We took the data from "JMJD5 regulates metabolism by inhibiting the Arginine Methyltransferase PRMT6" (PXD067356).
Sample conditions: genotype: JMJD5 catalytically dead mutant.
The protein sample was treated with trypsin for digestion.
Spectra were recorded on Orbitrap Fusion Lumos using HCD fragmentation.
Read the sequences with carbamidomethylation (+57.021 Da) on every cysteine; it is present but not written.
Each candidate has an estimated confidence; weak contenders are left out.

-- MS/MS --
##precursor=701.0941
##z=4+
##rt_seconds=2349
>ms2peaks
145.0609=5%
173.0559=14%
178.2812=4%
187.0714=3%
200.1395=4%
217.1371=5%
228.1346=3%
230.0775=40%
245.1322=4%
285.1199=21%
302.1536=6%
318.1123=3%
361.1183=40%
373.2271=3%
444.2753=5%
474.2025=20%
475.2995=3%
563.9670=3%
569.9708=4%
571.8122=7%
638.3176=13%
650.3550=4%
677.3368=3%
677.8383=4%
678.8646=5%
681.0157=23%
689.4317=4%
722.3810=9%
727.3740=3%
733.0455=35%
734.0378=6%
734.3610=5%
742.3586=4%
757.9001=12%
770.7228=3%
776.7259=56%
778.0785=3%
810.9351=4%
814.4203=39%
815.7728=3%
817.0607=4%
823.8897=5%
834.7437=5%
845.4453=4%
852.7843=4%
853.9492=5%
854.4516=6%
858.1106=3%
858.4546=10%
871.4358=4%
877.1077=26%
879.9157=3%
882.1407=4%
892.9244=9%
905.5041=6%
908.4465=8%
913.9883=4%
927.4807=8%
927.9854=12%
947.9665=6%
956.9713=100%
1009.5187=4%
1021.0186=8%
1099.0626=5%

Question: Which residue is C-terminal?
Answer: Lysine, K.

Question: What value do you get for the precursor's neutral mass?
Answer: The neutral mass is 2800.347 Da, from (m/z − 1.00728) × 4.

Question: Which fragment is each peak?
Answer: 444.28 -> y7^2 | 650.36 -> y11^2 | 678.86 -> y12^2 +G | 722.38 -> y13^2 +S | 757.90 -> y14^2 +A | 908.45 -> y17^2 +GED | 956.97 -> y18^2 +P | 638.32 -> y18^3 | 1021.02 -> y19^2 +K | 681.02 -> y19^3 | 1099.06 -> y21^2 +GV | 733.05 -> y21^3 | 776.73 -> y22^3 +M | 814.42 -> y23^3 +L | 877.11 -> y25^3 +GM | 173.06 -> b1 +(carb)-E | 230.08 -> b2 +G | 361.12 -> b3 +M | 474.20 -> b4 +L | 947.97 -> y18-H2O^2 | 145.06 -> a1 | 187.07 -> GE internal | 217.14 -> ML-CO internal | 245.13 -> ML internal | 302.15 -> GML internal

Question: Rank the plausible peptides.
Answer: (carb)-EGMLMGVKPGEDASGPAEDLVRRSEK
How sure: 90%

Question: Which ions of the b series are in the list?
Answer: b1, b2, b3 and b4.

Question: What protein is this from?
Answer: Rab11 family-interacting protein 1 (RAB11FIP1, Q6WKZ4, Homo sapiens), residues 464 to 489.

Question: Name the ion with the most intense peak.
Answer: m/z 956.9713: y18^2, the last 18 residues (PGEDASGPAEDLVRRSEK), charge 2+.